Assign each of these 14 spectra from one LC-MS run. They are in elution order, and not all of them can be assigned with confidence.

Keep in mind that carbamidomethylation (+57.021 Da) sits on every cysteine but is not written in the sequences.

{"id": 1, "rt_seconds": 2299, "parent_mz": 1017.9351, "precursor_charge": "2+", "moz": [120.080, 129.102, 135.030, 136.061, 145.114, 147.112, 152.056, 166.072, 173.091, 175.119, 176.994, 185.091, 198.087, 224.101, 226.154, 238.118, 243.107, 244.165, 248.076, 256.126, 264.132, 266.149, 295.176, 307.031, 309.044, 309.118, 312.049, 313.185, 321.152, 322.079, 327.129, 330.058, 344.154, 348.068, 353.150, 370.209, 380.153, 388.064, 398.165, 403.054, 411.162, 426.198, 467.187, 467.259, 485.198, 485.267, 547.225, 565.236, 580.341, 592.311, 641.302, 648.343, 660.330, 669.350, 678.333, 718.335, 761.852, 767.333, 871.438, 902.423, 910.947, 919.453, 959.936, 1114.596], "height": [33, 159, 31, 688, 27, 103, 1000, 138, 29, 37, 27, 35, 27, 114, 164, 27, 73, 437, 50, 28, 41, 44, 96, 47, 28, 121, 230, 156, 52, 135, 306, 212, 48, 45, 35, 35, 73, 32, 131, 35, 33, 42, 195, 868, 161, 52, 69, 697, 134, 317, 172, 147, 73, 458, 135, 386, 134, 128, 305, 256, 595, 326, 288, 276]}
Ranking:
* QNTASPGS[Phospho]PVNSHLPGS[Phospho]PK | confident
Precursor neutral mass: 2033.856 Da
Annotated peaks: 129.102 y1-H2O+; 147.112 y1+; 173.091 internal TA; 185.091 internal SP; 226.154 y2-H2O+; 243.107 b2+; 244.165 y2+; 313.185 y3-H3PO4+; 322.079 internal PGS[Phospho]; 327.129 b3-NH3+; 344.154 b3+; 370.209 y4-H3PO4+; 398.165 b4-NH3+; 411.162 y3+; 467.259 y5-H3PO4+; 485.198 b5-NH3+; 547.225 y5-H2O+; 565.236 y5+; 580.341 y6-H3PO4+; 641.302 y12-H3PO4++; 648.343 internal PVNSHL; 678.333 y6+; 718.335 y14-H3PO4++; 761.852 y15-H3PO4++; 767.333 y14++; 902.423 y8+; 1114.596 y11-H3PO4+

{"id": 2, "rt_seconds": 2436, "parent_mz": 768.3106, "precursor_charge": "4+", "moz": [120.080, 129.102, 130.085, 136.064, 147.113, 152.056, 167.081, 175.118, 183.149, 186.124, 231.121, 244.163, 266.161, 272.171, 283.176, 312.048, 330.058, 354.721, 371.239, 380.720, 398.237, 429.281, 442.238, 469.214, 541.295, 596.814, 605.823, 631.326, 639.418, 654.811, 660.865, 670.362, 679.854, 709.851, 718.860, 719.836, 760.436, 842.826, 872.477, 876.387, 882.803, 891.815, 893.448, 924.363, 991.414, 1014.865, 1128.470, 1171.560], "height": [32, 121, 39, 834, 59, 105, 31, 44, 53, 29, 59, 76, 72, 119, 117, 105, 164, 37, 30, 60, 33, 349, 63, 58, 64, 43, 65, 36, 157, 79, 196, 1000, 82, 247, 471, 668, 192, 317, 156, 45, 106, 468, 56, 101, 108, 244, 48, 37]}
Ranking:
* GRLDSSEMDHS[Phospho]ENEDYTMSS[Phospho]PLPGKK | likely
* GRLDSSEMDHS[Phospho]ENEDYTMS[Phospho]SPLPGKK | unlikely
Localization is not certain.
Precursor neutral mass: 3069.213 Da
Annotated peaks (best match): 129.102 y1-H2O+; 130.085 y1-NH3+; 147.113 y1+; 283.176 internal PGK; 354.721 y7-H3PO4++; 398.237 y8-H3PO4++; 429.281 y4+; 442.238 b4+; 639.418 y6+; 842.826 b15-H3PO4++; 876.387 b8+; 882.803 b15-H2O++; 891.815 b15++; 893.448 y8+; 924.363 b16-H3PO4++; 991.414 b9+; 1014.865 b17-H2O++; 1128.470 b10+

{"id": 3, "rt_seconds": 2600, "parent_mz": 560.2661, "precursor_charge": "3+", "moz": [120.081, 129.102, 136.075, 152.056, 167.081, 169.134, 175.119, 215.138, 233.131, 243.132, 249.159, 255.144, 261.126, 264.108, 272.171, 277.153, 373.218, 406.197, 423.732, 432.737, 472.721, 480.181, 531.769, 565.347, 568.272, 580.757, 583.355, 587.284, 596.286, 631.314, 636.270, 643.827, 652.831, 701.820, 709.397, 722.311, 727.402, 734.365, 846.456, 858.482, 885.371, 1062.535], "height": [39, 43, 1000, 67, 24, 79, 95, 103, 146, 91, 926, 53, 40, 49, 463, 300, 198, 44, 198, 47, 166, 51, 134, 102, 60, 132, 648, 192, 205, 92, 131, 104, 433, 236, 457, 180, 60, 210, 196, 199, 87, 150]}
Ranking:
* IYLESEHGS[Phospho]PLTPR | confident
Precursor neutral mass: 1677.776 Da
Annotated peaks: 136.075 Y immonium; 175.119 y1+; 215.138 internal LT; 243.132 internal LE; 249.159 a2+; 255.144 y2-NH3+; 272.171 y2+; 277.153 b2+; 373.218 y3+; 406.197 internal YLE; 423.732 y8-H3PO4++; 472.721 y8++; 531.769 y10-H3PO4++; 565.347 y5-H2O+; 580.757 y10++; 583.355 y5+; 596.286 y11-H3PO4++; 636.270 y11-H2O++; 652.831 y12-H3PO4++; 701.820 y12++; 709.397 y7-H3PO4+; 734.365 y13-H3PO4++; 846.456 y8-H3PO4+; 1062.535 y10-H3PO4+

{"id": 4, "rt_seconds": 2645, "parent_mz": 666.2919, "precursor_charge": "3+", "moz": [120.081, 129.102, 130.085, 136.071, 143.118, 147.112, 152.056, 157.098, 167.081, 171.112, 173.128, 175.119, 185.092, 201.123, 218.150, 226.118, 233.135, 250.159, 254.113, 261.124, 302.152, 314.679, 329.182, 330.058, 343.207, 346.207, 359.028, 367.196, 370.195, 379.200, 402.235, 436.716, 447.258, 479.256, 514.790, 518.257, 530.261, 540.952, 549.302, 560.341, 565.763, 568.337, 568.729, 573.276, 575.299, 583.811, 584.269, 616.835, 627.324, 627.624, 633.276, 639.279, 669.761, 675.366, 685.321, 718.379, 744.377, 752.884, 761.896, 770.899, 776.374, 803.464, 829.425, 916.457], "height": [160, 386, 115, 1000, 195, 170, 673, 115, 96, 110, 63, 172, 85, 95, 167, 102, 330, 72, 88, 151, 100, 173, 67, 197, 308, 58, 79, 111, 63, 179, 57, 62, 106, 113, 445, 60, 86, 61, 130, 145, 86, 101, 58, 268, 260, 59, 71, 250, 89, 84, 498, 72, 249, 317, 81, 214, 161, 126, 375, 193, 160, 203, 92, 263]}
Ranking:
* YPSS[Phospho]ISSS[Phospho]PQKDLTQAK | likely
* YPS[Phospho]SISSS[Phospho]PQKDLTQAK | unlikely
* YPSSIS[Phospho]SS[Phospho]PQKDLTQAK | unlikely
Localization is not certain.
Precursor neutral mass: 1995.854 Da
Annotated peaks (best match): 129.102 y1-H2O+; 130.085 y1-NH3+; 147.112 y1+; 201.123 y2-NH3+; 218.150 y2+; 261.124 b2+; 329.182 y3-NH3+; 346.207 y3+; 402.235 y7++; 447.258 y4+; 514.790 y9++; 530.261 b5-H3PO4+; 549.302 y10-H3PO4++; 560.341 y5+; 675.366 y6+; 685.321 y12++; 776.374 y14-H3PO4++; 803.464 y7+

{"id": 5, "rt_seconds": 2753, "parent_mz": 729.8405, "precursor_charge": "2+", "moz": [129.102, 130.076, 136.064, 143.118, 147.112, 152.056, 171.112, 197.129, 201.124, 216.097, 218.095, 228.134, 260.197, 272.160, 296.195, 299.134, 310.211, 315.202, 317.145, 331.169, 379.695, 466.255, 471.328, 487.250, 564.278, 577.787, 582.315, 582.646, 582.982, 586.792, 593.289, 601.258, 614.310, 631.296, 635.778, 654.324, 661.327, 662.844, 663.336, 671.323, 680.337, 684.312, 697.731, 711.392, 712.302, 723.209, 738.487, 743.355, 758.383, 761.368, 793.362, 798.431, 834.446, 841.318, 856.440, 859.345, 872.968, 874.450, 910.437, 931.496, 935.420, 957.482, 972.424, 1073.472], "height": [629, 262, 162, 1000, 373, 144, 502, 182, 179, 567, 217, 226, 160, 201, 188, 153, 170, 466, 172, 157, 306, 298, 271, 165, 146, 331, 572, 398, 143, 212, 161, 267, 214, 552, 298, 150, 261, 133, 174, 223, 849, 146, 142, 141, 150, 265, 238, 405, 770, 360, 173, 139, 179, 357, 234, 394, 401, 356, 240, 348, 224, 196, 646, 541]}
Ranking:
* GITNTLEES[Phospho]SSLK | possible
* GITNTLEESSS[Phospho]LK | unlikely
* GITNTLEESS[Phospho]SLK | unlikely
Localization is not certain.
Precursor neutral mass: 1457.666 Da
Annotated peaks (best match): 129.102 y1-H2O+; 143.118 a2+; 147.112 y1+; 171.112 b2+; 260.197 y2+; 272.160 b3+; 299.134 internal TNT-H2O; 317.145 internal TNT; 487.250 b5+; 601.258 y5+; 635.778 y11-H2O++; 761.368 y7-H3PO4+; 859.345 y7+; 874.450 y8-H3PO4+; 972.424 y8+; 1073.472 y9+

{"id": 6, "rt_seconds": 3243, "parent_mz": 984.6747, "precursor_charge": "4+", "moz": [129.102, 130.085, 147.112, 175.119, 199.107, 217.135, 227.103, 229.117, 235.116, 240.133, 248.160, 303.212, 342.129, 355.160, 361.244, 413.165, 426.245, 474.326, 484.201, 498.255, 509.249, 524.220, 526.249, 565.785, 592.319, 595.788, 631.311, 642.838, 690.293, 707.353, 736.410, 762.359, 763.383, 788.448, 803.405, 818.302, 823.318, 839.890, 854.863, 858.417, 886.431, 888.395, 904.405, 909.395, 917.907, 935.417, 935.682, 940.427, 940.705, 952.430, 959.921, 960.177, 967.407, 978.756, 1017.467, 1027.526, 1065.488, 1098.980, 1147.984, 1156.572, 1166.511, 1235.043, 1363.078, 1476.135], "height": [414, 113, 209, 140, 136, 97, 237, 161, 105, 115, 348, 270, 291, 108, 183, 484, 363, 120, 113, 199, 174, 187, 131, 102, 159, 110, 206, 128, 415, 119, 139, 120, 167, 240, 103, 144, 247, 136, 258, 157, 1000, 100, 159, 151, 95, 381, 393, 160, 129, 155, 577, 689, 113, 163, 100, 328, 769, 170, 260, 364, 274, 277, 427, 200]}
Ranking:
* VTRS[Phospho]PS[Phospho]PVPQEEHSDPEMTEEEKEYQMMLLTK | probable
* VT[Phospho]RSPS[Phospho]PVPQEEHSDPEMTEEEKEYQMMLLTK | unlikely
Localization is not certain.
Precursor neutral mass: 3934.670 Da
Annotated peaks (best match): 129.102 y1-H2O+; 130.085 y1-NH3+; 147.112 y1+; 199.107 internal PE-CO; 227.103 internal PE; 248.160 y2+; 342.129 internal DPE; 355.160 internal PQE; 361.244 y3+; 426.245 b4-H3PO4+; 474.326 y4+; 484.201 internal PQEE; 524.220 b4+; 642.838 y10++; 690.293 b6-H3PO4+; 707.353 y11++; 736.410 y6+; 854.863 b15-H3PO4++; 952.430 y15++; 960.177 prec-H3PO4++++; 1027.526 y8+; 1065.488 y17++; 1156.572 y9+; 1166.511 y19++; 1235.043 y20++

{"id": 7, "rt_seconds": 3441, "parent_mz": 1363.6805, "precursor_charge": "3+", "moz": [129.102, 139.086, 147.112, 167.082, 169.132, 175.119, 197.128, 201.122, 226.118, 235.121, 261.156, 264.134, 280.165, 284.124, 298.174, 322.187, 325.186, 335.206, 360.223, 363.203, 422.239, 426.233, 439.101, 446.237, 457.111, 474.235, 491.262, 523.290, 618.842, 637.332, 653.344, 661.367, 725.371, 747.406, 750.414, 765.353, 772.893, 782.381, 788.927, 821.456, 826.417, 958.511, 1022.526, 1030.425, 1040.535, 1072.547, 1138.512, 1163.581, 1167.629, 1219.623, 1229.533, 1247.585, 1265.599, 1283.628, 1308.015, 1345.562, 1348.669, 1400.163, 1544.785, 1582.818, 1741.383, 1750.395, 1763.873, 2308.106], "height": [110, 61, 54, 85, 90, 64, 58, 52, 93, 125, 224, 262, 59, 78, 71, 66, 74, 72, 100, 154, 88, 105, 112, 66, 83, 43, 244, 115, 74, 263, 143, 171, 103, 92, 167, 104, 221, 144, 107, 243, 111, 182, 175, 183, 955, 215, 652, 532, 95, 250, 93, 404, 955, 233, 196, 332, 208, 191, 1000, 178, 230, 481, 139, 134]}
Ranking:
* S[Phospho]PPVQPHTPVTISLGTAPSLQNNQPVEFNHAINYVNK | probable
Precursor neutral mass: 4088.020 Da
Annotated peaks: 129.102 y1-H2O+; 147.112 y1+; 167.082 b2-H3PO4+; 169.132 internal PV-CO; 197.128 internal PV; 201.122 internal VT; 226.118 internal QP; 235.121 internal PH; 261.156 y2+; 264.134 b3-H3PO4+; 280.165 internal TPV-H2O; 298.174 internal TPV; 322.187 internal HAI; 325.186 internal PVQ; 360.223 y3+; 363.203 b4-H3PO4+; 422.239 internal PPVQ; 426.233 internal PSLQ; 491.262 b5-H3PO4+; 523.290 y4+; 618.842 b12-H3PO4++; 637.332 y5+; 725.371 b7-H3PO4+; 747.406 b15-H3PO4++; 750.414 y6+; 772.893 y13++; 821.456 y7+; 826.417 b8-H3PO4+; 958.511 y8+; 1072.547 y9+; 1163.581 y20++; 1219.623 y10+; 1308.015 y36+++; 1348.669 y11+; 1544.785 y13+; 1763.873 b17+

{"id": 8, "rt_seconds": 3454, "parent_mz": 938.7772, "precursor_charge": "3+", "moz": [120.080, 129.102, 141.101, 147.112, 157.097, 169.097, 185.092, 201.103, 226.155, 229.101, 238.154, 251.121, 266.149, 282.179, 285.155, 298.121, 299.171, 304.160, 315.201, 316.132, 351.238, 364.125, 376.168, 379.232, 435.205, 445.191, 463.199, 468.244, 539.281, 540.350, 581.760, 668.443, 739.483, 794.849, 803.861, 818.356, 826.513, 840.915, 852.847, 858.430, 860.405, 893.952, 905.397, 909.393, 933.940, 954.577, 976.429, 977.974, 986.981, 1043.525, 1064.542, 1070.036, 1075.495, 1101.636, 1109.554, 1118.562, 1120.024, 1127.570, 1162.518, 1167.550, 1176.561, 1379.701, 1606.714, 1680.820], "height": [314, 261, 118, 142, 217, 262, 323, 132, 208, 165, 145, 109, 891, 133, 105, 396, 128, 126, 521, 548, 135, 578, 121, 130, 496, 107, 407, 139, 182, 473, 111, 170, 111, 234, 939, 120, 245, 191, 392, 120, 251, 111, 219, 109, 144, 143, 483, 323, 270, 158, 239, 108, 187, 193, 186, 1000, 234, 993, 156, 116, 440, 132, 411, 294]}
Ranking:
* SPMFPALGEASS[Phospho]DDDLFQSAKPKPAK | possible
* SPMFPALGEAS[Phospho]SDDDLFQSAKPKPAK | possible
Localization is not certain.
Precursor neutral mass: 2813.310 Da
Annotated peaks (best match): 120.080 F immonium; 129.102 y1-H2O+; 147.112 y1+; 157.097 a2+; 185.092 b2+; 282.179 internal PAL; 298.121 b3-H2O+; 315.201 y3+; 316.132 b3+; 376.168 internal PMF; 435.205 a4+; 445.191 b4-H2O+; 463.199 b4+; 468.244 internal PALGE; 539.281 internal PALGEA; 540.350 y5+; 668.443 y6+; 739.483 y7+; 826.513 y8+; 858.430 y16-H3PO4++; 893.952 y17-H3PO4++; 933.940 y17-H2O++; 954.577 y9+; 986.981 y19-H3PO4++; 1043.525 y20-H3PO4++; 1101.636 y10+; 1127.570 y22-H3PO4++; 1167.550 y22-H2O++; 1176.561 y22++

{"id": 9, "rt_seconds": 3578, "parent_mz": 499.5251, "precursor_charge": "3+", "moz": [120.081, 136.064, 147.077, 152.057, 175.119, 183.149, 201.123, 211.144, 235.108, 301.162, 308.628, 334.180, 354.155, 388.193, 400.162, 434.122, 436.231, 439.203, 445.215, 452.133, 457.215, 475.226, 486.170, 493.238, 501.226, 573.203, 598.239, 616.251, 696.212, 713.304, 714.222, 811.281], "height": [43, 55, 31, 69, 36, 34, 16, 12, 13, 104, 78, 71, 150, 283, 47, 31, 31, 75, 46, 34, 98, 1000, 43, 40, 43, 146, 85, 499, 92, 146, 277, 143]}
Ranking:
* S[Phospho]FHFDPLSSGS[Phospho]R | probable
* S[Phospho]FHFDPLSS[Phospho]GSR | unlikely
Localization is not certain.
Precursor neutral mass: 1495.553 Da
Annotated peaks (best match): 120.081 F immonium; 175.119 y1+; 183.149 internal PL-CO; 201.123 internal LS; 211.144 internal PL; 301.162 y3-H3PO4+; 308.628 b5-H3PO4++; 354.155 b3-H3PO4+; 388.193 y4-H3PO4+; 400.162 internal HFD; 434.122 b3-H2O+; 452.133 b3+; 457.215 b8-H3PO4++; 475.226 y5-H3PO4+; 486.170 y4+; 501.226 b4-H3PO4+; 573.203 y5+; 616.251 b5-H3PO4+; 696.212 b5-H2O+; 713.304 b6-H3PO4+; 714.222 b5+; 811.281 b6+

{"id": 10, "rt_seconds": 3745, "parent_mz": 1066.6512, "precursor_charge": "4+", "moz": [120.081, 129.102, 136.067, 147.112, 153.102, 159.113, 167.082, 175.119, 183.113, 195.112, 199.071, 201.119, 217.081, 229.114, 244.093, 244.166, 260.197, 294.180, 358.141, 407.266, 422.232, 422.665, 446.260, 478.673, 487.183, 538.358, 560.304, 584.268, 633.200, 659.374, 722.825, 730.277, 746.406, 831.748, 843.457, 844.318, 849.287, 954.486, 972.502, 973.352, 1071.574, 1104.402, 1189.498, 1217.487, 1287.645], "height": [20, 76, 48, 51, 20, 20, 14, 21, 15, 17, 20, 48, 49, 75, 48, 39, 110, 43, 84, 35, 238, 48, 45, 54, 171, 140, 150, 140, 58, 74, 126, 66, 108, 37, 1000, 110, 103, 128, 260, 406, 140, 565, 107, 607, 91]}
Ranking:
* HFSEDNNEMIPMECDS[Phospho]FCS[Phospho]DQNESEVEPSVNADLK | likely
* HFSEDNNEMIPMECDS[Phospho]FCSDQNES[Phospho]EVEPSVNADLK | unlikely
Localization is not certain.
Precursor neutral mass: 4262.576 Da
Annotated peaks (best match): 120.081 F immonium; 129.102 y1-H2O+; 147.112 y1+; 199.071 internal SE-H2O; 217.081 internal SE; 244.093 internal NE; 260.197 y2+; 358.141 internal PME; 422.232 y8++; 422.665 b7++; 446.260 y4+; 478.673 b8-NH3++; 487.183 b8++; 560.304 y5+; 584.268 internal PSVNAD; 633.200 internal PMECD; 659.374 y6+; 730.277 b6+; 746.406 y7+; 843.457 y8+; 844.318 b7+; 954.486 y9-H2O+; 972.502 y9+; 973.352 b8+; 1071.574 y10+; 1104.402 b9+; 1189.498 a10+; 1217.487 b10+; 1287.645 y12+

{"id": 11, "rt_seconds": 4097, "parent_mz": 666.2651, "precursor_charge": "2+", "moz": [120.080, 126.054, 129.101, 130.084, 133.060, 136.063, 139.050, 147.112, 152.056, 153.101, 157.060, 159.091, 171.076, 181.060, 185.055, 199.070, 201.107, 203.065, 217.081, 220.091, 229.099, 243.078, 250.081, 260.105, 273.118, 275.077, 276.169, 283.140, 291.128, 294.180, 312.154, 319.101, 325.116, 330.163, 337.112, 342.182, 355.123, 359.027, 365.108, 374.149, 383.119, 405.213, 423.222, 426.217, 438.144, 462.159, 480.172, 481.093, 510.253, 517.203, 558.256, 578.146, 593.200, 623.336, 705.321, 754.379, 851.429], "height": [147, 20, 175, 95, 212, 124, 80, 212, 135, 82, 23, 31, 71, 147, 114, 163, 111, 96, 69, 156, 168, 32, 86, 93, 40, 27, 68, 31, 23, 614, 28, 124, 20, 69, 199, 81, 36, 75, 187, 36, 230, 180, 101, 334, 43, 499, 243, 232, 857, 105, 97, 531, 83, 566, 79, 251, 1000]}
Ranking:
* [Gln->pyro-Glu]-QSS[Phospho]DPMLSEFK | probable
* [Gln->pyro-Glu]-QS[Phospho]SDPMLSEFK | unlikely
Localization is not certain.
Precursor neutral mass: 1330.516 Da
Annotated peaks (best match): 120.080 F immonium; 129.101 y1-H2O+; 130.084 y1-NH3+; 147.112 y1+; 171.076 a2+; 181.060 b2-H2O+; 199.070 b2+; 217.081 internal SE; 229.099 internal PM; 276.169 y2-H2O+; 294.180 y2+; 312.154 internal LSE-H2O; 330.163 internal LSE; 342.182 internal PML; 383.119 b4-H3PO4+; 405.213 y3-H2O+; 423.222 y3+; 426.217 y7++; 480.172 b5-H3PO4+; 481.093 b4+; 510.253 y4+; 558.256 internal PMLSE; 578.146 b5+; 623.336 y5+; 705.321 internal PMLSEF; 754.379 y6+; 851.429 y7+

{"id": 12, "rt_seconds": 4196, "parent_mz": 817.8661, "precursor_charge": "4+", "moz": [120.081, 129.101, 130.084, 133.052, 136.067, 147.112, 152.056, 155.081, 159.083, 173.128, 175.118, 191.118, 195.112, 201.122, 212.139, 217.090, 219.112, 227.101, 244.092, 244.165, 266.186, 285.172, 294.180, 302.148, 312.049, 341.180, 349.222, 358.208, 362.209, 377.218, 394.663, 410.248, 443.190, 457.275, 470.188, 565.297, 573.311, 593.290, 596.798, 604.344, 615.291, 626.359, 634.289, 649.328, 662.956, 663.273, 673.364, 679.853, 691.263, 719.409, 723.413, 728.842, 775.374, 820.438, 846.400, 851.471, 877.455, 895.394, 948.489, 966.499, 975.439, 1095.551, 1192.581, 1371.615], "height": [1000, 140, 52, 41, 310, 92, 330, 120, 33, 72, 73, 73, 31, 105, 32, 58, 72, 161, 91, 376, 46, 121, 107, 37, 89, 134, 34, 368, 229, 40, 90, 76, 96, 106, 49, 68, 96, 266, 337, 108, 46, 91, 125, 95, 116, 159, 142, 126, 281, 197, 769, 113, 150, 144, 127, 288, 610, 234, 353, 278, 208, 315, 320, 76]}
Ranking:
* ARLS[Phospho]YSDKNLIDSMDQSAFAGFS[Phospho]FVNPK | probable
* ARLSYS[Phospho]DKNLIDSMDQSAFAGFS[Phospho]FVNPK | unlikely
Localization is not certain.
Precursor neutral mass: 3267.435 Da
Annotated peaks (best match): 120.081 F immonium; 129.101 y1-H2O+; 130.084 y1-NH3+; 147.112 y1+; 191.118 internal AF-CO; 219.112 internal AF; 244.092 internal DQ; 244.165 y2+; 341.180 y3-NH3+; 358.208 y3+; 410.248 b4-H3PO4+; 457.275 y4+; 573.311 b5-H3PO4+; 604.344 y5+; 673.364 y6-H3PO4+; 679.853 b12-H3PO4++; 728.842 b12++; 775.374 b7-H3PO4+; 820.438 y7-H3PO4+; 846.400 b15-H3PO4++; 877.455 y8-H3PO4+; 895.394 b15++; 948.489 y9-H3PO4+; 975.439 y8+; 1095.551 y10-H3PO4+

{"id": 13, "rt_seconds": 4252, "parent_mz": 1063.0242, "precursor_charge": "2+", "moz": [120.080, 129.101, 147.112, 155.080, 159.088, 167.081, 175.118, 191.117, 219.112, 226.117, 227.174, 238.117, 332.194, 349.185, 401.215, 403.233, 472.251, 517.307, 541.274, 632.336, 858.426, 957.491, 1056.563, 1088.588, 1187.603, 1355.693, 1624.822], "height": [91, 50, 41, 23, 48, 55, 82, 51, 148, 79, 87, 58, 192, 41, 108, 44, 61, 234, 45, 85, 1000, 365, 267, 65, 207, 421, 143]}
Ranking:
* AFLASLS[Phospho]PAMVVPEDQLTR | likely
* AFLAS[Phospho]LSPAMVVPEDQLTR | unlikely
Localization is not certain.
Precursor neutral mass: 2124.034 Da
Annotated peaks (best match): 120.080 F immonium; 175.118 y1+; 191.117 a2+; 219.112 b2+; 332.194 b3+; 403.233 b4+; 472.251 b5-H2O+; 517.307 y4+; 632.336 y5+; 858.426 y7+; 957.491 y8+; 1056.563 y9+; 1187.603 y10+; 1355.693 y12+; 1624.822 y15-H3PO4+

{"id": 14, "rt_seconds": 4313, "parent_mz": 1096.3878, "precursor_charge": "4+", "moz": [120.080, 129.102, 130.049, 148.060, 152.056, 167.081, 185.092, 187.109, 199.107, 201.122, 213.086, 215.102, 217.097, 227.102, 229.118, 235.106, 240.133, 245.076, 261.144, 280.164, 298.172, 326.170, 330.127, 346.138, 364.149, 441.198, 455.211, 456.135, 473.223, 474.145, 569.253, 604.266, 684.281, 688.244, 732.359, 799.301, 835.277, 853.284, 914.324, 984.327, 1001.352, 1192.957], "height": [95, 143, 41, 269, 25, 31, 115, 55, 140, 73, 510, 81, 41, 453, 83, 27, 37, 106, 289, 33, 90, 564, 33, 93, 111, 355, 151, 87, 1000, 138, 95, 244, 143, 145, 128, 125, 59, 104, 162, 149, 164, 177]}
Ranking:
* FSEMM[Oxidation]NNMGGDEDVDLPEVDGADDDS[Phospho]QDS[Phospho]DDEKMPDLE | unlikely
* FSEM[Oxidation]MNNMGGDEDVDLPEVDGADDDS[Phospho]QDS[Phospho]DDEKMPDLE | unlikely
Localization is not certain.
Precursor neutral mass: 4381.522 Da
Annotated peaks (best match): 120.080 F immonium; 130.049 y1-H2O+; 148.060 y1+; 185.092 internal PD-CO; 187.109 internal DV-CO; 199.107 internal PE-CO; 201.122 internal DL-CO; 213.086 internal PD; 215.102 internal DV; 217.097 b2-H2O+; 227.102 internal PE; 229.118 internal DL; 235.106 b2+; 245.076 internal DE; 261.144 y2+; 326.170 internal DLP; 330.127 internal DVD; 346.138 b3-H2O+; 364.149 b3+; 441.198 internal PEVD; 455.211 y4-H2O+; 473.223 y4+; 569.253 internal PEVDGA; 604.266 y5+; 732.359 y6+; 853.284 b7-NH3+; 984.327 b8-NH3+; 1001.352 b8+

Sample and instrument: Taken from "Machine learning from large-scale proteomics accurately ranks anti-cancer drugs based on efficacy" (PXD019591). Species: Homo sapiens. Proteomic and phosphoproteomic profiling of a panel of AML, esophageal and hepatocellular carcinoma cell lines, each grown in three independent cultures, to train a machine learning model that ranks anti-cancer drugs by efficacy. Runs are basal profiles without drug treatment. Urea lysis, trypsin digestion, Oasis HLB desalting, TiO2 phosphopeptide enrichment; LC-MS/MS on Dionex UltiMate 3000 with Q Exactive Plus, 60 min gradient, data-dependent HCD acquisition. Sample conditions: material: cancer cell line. Enzyme: trypsin. Acquired on Q Exactive Plus.